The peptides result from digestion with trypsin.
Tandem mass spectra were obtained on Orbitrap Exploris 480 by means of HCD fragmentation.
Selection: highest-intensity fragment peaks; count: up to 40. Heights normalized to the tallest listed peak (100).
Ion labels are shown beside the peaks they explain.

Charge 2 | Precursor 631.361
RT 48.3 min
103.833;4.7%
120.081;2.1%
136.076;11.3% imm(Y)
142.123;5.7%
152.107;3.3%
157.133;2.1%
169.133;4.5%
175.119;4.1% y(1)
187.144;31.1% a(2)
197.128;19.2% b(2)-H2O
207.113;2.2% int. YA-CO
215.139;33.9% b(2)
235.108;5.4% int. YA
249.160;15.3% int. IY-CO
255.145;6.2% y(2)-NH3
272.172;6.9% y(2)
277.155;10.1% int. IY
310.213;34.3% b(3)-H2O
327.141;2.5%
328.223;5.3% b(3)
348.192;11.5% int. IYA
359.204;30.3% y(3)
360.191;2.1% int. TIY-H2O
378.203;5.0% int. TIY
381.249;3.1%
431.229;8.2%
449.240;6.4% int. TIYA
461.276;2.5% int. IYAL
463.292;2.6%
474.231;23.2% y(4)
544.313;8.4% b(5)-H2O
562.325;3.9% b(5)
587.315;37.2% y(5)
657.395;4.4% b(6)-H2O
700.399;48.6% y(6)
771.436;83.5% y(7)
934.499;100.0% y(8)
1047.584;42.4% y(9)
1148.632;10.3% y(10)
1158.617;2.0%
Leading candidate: LTIYALLDSPR
Assignment confidence: 99%
Competing matches: none in contention
Modifications: none
Formula: C58H96N14O17
Bonds covered: 10 of 10
Order taken from the database: none